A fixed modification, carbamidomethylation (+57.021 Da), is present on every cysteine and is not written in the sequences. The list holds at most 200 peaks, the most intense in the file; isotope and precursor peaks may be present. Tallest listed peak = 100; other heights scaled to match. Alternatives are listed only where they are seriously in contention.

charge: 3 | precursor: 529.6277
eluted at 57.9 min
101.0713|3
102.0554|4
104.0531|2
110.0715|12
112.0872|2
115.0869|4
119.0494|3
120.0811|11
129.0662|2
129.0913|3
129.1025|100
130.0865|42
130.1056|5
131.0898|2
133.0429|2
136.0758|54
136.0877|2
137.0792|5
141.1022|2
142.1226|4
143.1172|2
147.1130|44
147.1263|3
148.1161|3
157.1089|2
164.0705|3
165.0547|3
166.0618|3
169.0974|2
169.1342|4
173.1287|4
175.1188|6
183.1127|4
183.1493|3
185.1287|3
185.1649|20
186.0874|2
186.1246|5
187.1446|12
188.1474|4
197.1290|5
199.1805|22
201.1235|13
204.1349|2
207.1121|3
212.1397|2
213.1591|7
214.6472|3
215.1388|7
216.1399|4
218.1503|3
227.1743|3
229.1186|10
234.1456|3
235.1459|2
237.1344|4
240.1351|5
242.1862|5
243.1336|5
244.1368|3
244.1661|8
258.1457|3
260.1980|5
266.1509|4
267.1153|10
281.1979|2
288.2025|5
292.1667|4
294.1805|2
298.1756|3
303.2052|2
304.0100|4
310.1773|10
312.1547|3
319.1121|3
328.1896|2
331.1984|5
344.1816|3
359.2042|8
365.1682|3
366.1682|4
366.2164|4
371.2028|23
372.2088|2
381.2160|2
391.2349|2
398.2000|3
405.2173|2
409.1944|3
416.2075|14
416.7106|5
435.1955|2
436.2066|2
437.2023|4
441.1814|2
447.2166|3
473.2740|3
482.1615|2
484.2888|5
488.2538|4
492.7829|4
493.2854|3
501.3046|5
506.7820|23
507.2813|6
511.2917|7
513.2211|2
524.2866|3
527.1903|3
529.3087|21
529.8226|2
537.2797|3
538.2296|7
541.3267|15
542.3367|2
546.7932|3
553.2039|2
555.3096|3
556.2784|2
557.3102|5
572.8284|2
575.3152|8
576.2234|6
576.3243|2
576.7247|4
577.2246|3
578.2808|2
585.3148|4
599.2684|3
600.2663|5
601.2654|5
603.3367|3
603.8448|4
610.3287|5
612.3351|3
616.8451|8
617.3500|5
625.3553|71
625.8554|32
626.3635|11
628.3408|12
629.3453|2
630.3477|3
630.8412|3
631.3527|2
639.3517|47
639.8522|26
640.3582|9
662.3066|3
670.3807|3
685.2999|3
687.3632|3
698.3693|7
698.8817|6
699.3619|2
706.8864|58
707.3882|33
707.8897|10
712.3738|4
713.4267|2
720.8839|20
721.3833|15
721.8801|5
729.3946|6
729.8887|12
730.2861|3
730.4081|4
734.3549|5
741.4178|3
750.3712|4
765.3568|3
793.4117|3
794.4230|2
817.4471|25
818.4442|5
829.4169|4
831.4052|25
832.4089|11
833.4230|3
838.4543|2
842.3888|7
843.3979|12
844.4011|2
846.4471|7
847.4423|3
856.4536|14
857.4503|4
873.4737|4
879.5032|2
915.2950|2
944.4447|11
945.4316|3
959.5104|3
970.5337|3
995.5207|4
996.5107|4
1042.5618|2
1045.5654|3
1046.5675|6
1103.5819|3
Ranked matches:
  RVDIGSIDRPPAYK (very high, 99%)
Modified residues: none
Molecular formula: C70H115N21O21
Monoisotopic mass: 1585.8576 Da
Precursor error: +2.3 ppm
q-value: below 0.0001
Precursor neutral mass: 1585.861 Da
Order not fixed by the main ion series: R1-D3
Labelled peaks: y1 = 147.1130 | y2 = 310.1773 | y3 = 381.2160 | y5 = 575.3152 | y6(2+) = 366.2164 | y7 = 846.4471 | y9 = 1046.5675 | y10 = 1103.5819 | b3 = 371.2028 | b4 = 484.2888 | b6 = 628.3408 | b7 = 741.4178 | b8 = 856.4536 | b9(2+) = 506.7820 | b10(2+) = 555.3096 | b12(2+) = 639.3517 | b13(2+) = 720.8839 | y1-H2O = 129.1025 | y1-NH3 = 130.0865 | y2-H2O = 292.1667 | y7-NH3 = 829.4169 | y13-H2O(2+) = 706.8864 | b2-NH3(2+) = 120.0811 | b5-NH3 = 524.2866 | b6-H2O = 610.3287 | b8-H2O = 838.4543 | b9-NH3 = 995.5207 | b10-NH3(2+) = 546.7932 | b12-H2O(2+) = 630.3477 | b12-NH3(2+) = 630.8412 | b13-NH3(2+) = 712.3738 | a7 = 713.4267 | int IGS-H2O = 240.1351 | int IGS = 258.1457 | int PPA = 266.1509 | int VDI = 328.1896 | imm. R-NH3 = 112.0872 | imm. Y = 136.0758 | y1-H2O 13C = 130.1056 | y1-NH3 13C = 131.0898 | imm. Y 13C = 137.0792 | y1 13C = 148.1161 | b3 13C = 372.2088 | b9(2+) 13C = 507.2813 | b6 13C = 629.3453 | b12(2+) 13C = 639.8522 | b12(2+) 13C2 = 640.3582 | y13-H2O(2+) 13C = 707.3882 | y13-H2O(2+) 13C2 = 707.8897 | b13(2+) 13C = 721.3833 | b13(2+) 13C2 = 721.8801 | b8 13C = 857.4503

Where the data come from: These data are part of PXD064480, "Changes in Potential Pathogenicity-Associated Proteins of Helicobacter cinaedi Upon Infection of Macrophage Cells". Derived from Helicobacter cinaedi CCUG 18818 = ATCC BAA-847. Proteome of Helicobacter cinaedi strain BAA-847 was profiled under standard culture conditions and after 24 h infection of M1-type macrophages derived from donor blood, to find proteins linked to pathogenicity and foam cell formation. Recorded for this sample: strain: ATCC BAA-847. Protein cleavage by trypsin. The data come from Q Exactive HF.